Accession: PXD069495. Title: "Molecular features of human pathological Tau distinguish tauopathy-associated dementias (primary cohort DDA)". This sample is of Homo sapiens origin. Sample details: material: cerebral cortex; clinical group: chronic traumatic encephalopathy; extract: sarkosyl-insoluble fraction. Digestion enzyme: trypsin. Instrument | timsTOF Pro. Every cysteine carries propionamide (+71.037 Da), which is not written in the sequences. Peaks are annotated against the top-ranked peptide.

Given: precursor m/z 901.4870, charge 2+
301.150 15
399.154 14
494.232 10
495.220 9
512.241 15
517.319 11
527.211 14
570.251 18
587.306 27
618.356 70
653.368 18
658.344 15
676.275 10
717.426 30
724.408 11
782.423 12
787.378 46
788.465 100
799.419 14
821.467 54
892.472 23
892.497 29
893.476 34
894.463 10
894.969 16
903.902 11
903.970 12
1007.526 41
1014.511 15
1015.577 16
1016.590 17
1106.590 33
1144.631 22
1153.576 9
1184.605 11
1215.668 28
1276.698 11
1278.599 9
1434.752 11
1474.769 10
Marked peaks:
517.319 y5
587.306 b5
618.356 y6
658.344 b6
717.426 y7
787.378 b7
788.465 y8
892.472 prec-H2O 2+
1014.511 b9
1015.577 y10
1144.631 y11
1184.605 b11
1215.668 y12
First choice: KTVEEAENIAVTSGVVR, 0.90
Chemical formula: C76H132N22O28
Calculated monoisotopic mass: 1800.9581 Da
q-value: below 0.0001
Protein's organism: Homo sapiens
Measured neutral mass: 1800.959 Da
Peptide ends: one end was not made by the enzyme
Order not shown by the fragments: K1-E5, N8-I9, S13-R17